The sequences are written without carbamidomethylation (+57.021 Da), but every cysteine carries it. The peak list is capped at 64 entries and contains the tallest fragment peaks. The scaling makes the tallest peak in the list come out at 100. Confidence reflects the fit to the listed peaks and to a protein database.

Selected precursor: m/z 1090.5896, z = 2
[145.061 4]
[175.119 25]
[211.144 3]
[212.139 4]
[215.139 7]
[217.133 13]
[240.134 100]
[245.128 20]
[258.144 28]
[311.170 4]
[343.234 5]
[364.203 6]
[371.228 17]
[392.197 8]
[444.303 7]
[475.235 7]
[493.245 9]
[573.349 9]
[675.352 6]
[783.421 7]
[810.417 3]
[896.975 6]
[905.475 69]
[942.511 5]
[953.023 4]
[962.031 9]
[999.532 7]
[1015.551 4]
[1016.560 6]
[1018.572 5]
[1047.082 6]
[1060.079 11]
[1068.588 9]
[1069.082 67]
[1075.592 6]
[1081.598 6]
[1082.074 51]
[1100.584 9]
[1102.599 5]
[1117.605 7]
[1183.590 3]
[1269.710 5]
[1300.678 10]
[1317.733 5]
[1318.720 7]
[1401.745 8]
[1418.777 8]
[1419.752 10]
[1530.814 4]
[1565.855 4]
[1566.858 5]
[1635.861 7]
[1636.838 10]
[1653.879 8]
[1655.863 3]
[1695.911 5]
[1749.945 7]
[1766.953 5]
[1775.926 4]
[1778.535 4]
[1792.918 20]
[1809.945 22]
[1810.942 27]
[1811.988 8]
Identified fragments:
- 175.119: y1 +R
- 444.303: y3 +LR
- 573.349: y4 +E
- 1016.560: y9
- 1117.605: y10 +T
- 1317.733: y12 +SL
- 1418.777: y13 +T
- 1565.855: y14 +F
- 783.421: y14^2+
- 1809.945: y16 +PF
- 905.475: y16^2+
- 962.031: y17^2+ +L
- 1018.572: y18^2+ +L
- 145.061: b1 +[Carbamyl]-T
- 258.144: b2 +L
- 371.228: b3 +L
- 942.511: y8-NH3
- 999.532: y9-NH3
- 1100.584: y10-NH3
- 1300.678: y12-NH3
- 1401.745: y13-NH3
- 1792.918: y16-NH3
- 896.975: y16-NH3^2+
- 953.023: y17-H2O^2+
- 240.134: b2-H2O
- 343.234: a3
- 1081.598: precursor-H2O^2+
- 1082.074: precursor-NH3^2+
- 211.144: int LP
- 215.139: int LT
- 217.133: int PF-CO
- 245.128: int PF
- 392.197: int PFF
- 493.245: int PFFT
- 1566.858: y14 isotope
- 1810.942: y16 isotope
Proposed peptide: [Carbamyl]-TLLPFFTSLTGGSLEELRR
Estimated probability: 99%
Alternative assignments: none
Modified residues: carbamylation on the N-terminus; Calculated mass: 2179.1637 Da; Source protein: DNA-dependent protein kinase catalytic subunit (PRKDC, P78527); Stretches of unproven order: P4-F5, S8-L9, G11-E15, L17-R18

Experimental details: The material is from Homo sapiens. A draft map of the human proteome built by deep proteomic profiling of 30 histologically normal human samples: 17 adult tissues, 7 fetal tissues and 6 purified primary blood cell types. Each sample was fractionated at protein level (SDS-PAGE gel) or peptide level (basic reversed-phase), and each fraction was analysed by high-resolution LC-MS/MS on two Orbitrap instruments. Sample conditions: clinical group: histologically normal; time: adult; material: monocytes; extract: basic reversed-phase peptide fractionation; method: basic reversed-phase fractionation, LTQ Orbitrap Elite; fraction: 06. Peptide fragmentation: HCD.